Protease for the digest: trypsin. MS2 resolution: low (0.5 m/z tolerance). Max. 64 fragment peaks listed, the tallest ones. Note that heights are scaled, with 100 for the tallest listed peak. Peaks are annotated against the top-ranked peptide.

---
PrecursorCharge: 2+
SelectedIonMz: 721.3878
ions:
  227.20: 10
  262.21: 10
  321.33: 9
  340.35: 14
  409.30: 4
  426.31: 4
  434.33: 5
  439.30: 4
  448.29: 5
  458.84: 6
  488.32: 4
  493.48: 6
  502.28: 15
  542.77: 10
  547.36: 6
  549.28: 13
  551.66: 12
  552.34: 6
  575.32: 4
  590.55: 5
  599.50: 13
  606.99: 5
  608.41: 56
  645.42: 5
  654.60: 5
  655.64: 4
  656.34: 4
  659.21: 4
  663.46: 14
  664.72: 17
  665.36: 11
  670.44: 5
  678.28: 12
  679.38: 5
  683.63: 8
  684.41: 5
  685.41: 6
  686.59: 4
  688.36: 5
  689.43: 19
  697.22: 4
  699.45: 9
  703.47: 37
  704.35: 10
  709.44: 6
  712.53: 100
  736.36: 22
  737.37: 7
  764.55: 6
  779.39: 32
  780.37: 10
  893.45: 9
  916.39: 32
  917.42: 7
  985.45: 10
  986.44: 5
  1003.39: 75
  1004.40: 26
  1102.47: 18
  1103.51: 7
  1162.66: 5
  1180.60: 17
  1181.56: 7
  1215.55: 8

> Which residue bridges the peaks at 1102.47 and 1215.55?
The two peaks differ by 113.08; this matches leucine or isoleucine (L/I), residue mass 113.08.

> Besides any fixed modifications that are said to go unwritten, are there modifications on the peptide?
No modification to report.

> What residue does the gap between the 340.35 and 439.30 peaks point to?
Observed difference: 98.95. Matching residue: valine (V). Residue mass: 99.07.

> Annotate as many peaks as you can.
ion	m/z
y2 +SR	262.21
y4 +GE	448.29
y5 +T	549.28
y6 +E	678.28
y7 +T	779.39
y8 +H	916.39
y8^2+	458.84
y9 +S	1003.39
y9^2+	502.28
y10 +V	1102.47
y11 +L	1215.55
y11^2+	608.41
b2 +IL	227.20
b3 +L	340.35
b4 +V	439.30
b6 +SH	663.46
b7 +T	764.55
b8 +E	893.45
b11 +TGE	1180.60
y9-18	985.45
y10-18^2+	542.77
y11-18^2+	599.50
b6-18	645.42
b11-18	1162.66
parent-18^2+	712.53
y6 M+1	679.38
y7 M+1	780.37
y8 M+1	917.42
y9 M+1	1004.40
y10 M+1	1103.51
b11 M+1	1181.56

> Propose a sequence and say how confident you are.
* ILLVSHTETGESR [secure]

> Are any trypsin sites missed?
None were missed.